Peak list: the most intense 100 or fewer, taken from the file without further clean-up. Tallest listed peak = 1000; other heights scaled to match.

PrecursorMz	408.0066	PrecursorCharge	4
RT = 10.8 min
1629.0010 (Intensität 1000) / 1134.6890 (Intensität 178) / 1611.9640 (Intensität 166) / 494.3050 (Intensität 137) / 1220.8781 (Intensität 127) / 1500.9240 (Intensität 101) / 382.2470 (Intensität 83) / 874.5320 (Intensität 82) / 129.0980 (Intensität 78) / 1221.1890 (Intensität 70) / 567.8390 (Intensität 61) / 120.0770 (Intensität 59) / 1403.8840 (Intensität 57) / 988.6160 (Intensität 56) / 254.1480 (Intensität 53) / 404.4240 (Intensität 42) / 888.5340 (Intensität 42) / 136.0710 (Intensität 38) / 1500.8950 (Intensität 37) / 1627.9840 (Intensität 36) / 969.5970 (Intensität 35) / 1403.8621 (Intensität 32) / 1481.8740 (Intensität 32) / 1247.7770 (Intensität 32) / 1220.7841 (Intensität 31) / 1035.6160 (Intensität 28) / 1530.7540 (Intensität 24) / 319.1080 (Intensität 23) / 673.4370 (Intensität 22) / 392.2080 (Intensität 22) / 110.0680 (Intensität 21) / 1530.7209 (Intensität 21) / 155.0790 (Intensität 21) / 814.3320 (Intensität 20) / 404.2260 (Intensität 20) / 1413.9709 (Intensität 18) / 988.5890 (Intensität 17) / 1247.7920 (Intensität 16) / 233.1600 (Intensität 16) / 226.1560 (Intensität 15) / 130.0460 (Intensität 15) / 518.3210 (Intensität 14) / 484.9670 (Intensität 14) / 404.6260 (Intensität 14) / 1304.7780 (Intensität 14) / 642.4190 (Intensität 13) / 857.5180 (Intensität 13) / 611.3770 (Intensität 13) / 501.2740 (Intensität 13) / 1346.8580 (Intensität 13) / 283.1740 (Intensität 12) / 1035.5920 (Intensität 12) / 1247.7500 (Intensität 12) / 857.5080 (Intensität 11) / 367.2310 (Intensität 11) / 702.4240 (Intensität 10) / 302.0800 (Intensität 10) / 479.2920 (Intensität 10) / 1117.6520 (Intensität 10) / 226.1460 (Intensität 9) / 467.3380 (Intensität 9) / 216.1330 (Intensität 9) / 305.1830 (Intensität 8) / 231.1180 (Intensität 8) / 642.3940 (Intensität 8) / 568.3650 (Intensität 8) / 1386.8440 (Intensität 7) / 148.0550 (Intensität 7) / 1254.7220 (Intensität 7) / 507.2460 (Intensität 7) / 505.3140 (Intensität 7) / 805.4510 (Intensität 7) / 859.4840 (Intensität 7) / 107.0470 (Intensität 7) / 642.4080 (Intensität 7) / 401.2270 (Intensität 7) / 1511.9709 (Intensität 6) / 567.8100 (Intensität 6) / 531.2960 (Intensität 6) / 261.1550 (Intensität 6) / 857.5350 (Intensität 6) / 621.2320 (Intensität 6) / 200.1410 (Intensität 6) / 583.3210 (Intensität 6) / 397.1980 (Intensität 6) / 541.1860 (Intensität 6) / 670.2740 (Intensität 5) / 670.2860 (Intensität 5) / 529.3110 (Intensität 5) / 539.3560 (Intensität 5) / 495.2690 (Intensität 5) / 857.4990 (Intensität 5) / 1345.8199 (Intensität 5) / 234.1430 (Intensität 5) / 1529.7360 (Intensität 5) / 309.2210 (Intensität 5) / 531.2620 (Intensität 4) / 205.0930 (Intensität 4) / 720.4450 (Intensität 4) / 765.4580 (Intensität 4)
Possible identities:
1. KPGVIFLTKRSRQV | very strong, 99%
Modified residues: none; Calculated mass: 1627.9886 Da; Precursor mass error: +5.3 ppm; From protein: C-C motif chemokine 3 (CCL3, P10147); Position in protein: 59-72; Taxon: Homo sapiens; Order not shown by the fragments: T8-Q13
Ion assignments: [(226.1560, "b2"), (254.1480, "int(PGV)"), (283.1740, "b3"), (367.2310, "int(PGVI)"), (382.2470, "b4"), (494.3050, "y8++"), (567.8390, "y9++"), (642.4190, "b6"), (702.4240, "y12++"), (857.5080, "y7-NH3"), (874.5320, "y7"), (969.5970, "y8-H2O"), (1117.6520, "y9-NH3"), (1134.6890, "y9"), (1247.7500, "y10"), (1346.8580, "y11"), (1386.8440, "y12-NH3"), (1403.8621, "y12"), (1500.8950, "y13"), (1511.9709, "b13"), (1629.0010, "p")]

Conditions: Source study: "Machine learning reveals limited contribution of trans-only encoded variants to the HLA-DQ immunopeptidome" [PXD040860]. The sample derives from Homo sapiens. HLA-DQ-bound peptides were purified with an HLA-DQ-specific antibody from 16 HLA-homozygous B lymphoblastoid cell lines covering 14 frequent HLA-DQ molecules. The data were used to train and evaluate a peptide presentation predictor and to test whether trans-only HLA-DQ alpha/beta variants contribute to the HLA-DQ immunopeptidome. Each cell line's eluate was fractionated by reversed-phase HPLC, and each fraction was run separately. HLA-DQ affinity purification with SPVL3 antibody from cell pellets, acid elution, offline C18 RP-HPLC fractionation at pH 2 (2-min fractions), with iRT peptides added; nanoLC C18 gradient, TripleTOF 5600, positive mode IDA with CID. The sample: run type: fraction series; strain: IHW09061; material: HLA-homozygous B lymphoblastoid cells; medium: RPMI with 15% fetal bovine serum and sodium pyruvate; extract: HLA-DQ-bound peptides (SPVL3 antibody affinity eluate); fraction: RP-HPLC fraction 19. The peptides were analyzed without enzymatic digestion. Instrument of acquisition: TripleTOF 5600.